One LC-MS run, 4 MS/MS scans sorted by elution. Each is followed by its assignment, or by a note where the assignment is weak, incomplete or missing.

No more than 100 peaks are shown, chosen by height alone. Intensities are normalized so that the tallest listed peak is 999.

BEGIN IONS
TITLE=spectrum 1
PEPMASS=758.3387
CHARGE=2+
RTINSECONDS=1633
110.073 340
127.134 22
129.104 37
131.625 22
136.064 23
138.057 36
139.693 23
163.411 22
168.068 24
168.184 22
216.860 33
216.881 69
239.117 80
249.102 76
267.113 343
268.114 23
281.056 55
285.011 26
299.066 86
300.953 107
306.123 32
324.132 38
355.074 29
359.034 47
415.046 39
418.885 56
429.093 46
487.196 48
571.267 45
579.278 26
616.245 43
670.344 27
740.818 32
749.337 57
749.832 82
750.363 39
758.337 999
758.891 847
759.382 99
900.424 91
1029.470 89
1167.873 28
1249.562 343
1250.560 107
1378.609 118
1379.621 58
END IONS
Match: HEGYETEVQN(-nh3)NGR [0.30]; HEGYETEVQNN(-nh3)GR [0.30]; HEGYETEVQ(-nh3)NNGR [0.15]
Observed mass: 1514.663 Da
Fragment matches (best match): 110.073: immonium H, 239.117: a2, 249.102: b2-H2O, 267.113: b2, 268.114: b2 iso1, 306.123: b3-H2O, 324.132: b3, 487.196: b4, 571.267: y5, 616.245: b5, 670.344: y6, 749.337: precursor-H2O^2+, 749.832: precursor-NH3^2+, 758.337: precursor^2+, 900.424: y8, 1029.470: y9, 1249.562: y11, 1250.560: y11 iso1, 1378.609: y12, 1379.621: y12 iso1

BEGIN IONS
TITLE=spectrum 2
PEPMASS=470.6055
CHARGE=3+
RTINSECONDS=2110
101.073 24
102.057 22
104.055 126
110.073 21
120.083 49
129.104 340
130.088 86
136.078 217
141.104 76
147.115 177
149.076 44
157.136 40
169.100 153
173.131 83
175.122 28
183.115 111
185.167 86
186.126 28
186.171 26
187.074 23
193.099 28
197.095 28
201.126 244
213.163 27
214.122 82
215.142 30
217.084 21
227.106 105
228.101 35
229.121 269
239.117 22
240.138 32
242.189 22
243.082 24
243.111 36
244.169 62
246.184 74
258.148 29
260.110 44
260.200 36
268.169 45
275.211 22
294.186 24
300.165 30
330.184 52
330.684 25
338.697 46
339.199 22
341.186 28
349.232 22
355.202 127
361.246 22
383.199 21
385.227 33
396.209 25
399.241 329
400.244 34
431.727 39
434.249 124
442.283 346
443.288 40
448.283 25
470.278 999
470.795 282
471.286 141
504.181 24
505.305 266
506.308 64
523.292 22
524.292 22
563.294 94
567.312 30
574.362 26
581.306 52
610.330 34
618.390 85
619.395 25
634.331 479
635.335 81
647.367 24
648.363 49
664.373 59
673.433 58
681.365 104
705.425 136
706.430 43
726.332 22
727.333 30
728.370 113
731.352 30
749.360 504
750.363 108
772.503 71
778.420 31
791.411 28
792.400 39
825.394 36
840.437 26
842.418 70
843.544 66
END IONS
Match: LKNQGYSLGSTIK at M+1 [0.99]
PTMs: none
Formula: C62H105N17O20
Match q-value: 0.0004
Source protein: Putative hemin transport system permease protein HrtB (CKN69_07860, A0A7Z8CY72)
Observed mass: 1408.795 Da (M+1 peak)
Order not fixed by the main ion series: N3-Y6
Fragment matches: 101.073: immonium Q, 129.104: y1-H2O, 130.088: y1-NH3, 136.078: immonium Y, 147.115: y1, 242.189: b2, 260.200: y2, 361.246: y3, 396.209: b7^2+, 448.283: y4, 505.305: y5, 506.308: y5 iso1, 618.390: y6, 619.395: y6 iso1, 648.363: y12^2+, 705.425: y7, 706.430: y7 iso1, 791.411: b7

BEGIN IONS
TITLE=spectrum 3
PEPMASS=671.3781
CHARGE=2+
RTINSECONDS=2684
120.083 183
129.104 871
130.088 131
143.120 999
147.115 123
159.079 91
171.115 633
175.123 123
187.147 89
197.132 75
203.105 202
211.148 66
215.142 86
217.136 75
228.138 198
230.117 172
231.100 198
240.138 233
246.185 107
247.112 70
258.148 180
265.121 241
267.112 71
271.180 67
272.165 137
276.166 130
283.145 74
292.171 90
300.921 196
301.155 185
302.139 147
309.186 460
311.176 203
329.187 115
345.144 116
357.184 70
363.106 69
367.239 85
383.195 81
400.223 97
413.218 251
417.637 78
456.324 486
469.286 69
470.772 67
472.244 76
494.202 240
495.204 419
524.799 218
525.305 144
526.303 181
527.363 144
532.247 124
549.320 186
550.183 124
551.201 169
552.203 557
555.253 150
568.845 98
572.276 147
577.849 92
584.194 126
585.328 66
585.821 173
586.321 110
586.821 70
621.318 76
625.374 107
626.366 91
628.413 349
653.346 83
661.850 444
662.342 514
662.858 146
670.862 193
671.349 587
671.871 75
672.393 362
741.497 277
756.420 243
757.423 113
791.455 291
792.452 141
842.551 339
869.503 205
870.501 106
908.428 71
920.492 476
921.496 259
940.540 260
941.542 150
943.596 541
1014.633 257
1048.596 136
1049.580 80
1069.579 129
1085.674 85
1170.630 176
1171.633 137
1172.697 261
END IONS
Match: AVTEALMVLHEK at M+1 [0.99]
PTMs: none
Formula: C59H101N15O18S
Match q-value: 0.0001
Source protein: Protein kinase domain-containing protein (CKN69_09785, A0A7Z8G4W1)
Observed mass: 1340.742 Da (M+1 peak)
Order not fixed by the main ion series: A1-V2, H10-E11
Fragment matches: 129.104: y1-H2O, 130.088: y1-NH3, 143.120: a2, 147.115: y1, 171.115: b2, 258.148: y2-H2O, 272.165: b3, 302.139: internal-TEA, 383.195: b4-H2O, 413.218: y3, 470.772: y8^2+, 472.244: b5, 526.303: y4, 585.328: b6, 585.821: y10^2+, 586.321: y10^2+ iso1, 586.821: y10^2+ iso2, 625.374: y5, 756.420: y6, 757.423: y6 iso1, 869.503: y7, 870.501: y7 iso1, 940.540: y8, 941.542: y8 iso1, 1069.579: y9, 1170.630: y10, 1171.633: y10 iso1

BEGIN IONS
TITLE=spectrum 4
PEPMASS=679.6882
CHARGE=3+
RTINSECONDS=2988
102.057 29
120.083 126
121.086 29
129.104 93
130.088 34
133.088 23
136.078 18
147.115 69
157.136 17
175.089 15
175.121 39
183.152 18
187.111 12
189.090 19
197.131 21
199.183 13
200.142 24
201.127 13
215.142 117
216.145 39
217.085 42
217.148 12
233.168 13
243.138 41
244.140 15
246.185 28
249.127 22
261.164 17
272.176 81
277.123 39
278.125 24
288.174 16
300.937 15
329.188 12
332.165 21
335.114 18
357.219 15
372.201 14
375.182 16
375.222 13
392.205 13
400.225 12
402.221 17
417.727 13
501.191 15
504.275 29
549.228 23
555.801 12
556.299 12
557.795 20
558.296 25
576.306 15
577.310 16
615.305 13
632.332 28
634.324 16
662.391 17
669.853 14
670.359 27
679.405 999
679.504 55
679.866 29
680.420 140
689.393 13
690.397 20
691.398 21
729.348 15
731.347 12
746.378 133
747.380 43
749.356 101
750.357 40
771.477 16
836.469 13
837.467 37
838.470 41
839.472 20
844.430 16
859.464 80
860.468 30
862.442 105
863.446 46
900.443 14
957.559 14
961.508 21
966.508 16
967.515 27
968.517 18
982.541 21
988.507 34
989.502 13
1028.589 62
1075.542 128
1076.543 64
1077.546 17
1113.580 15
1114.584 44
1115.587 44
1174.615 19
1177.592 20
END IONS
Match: AKEASFDIVSEINQEEVK at M+1 [0.99]
PTMs: none
Formula: C88H142N22O33
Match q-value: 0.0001
Observed mass: 2036.043 Da (M+1 peak)
Order not fixed by the main ion series: A1-K2, S5-F6
Fragment matches: 102.057: immonium E, 120.083: immonium F, 121.086: immonium F iso1, 129.104: y1-H2O, 130.088: y1-NH3, 147.115: y1, 187.111: internal-VS, 189.090: internal-SE-CO, 200.142: b2, 215.142: internal-EI-CO, 216.145: internal-EI-CO iso1, 217.085: internal-SE, 217.148: internal-EI-CO iso2, 243.138: internal-EI, 244.140: internal-EI iso1, 246.185: y2, 329.188: b3, 357.219: y3-H2O, 375.182: b7^2+, 400.225: b4, 504.275: y4, 615.305: y5-NH3, 632.332: y5, 634.324: b6, 729.348: y6-NH3, 731.347: b7-H2O, 746.378: y6, 747.380: y6 iso1, 749.356: b7, 750.357: b7 iso1, 844.430: b8-H2O, 859.464: y7, 860.468: y7 iso1, 862.442: b8, 863.446: b8 iso1, 961.508: b9, 988.507: y8, 989.502: y8 iso1, 1075.542: y9, 1076.543: y9 iso1, 1077.546: y9 iso2, 1174.615: y10, 1177.592: b11

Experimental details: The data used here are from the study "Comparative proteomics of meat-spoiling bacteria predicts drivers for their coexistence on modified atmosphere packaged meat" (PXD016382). Sample details: material: bacterial cells; medium: meat simulation medium; time: exponential growth phase. The protein sample was treated with trypsin for digestion. Spectra were recorded on Q Exactive HF-X using HCD fragmentation.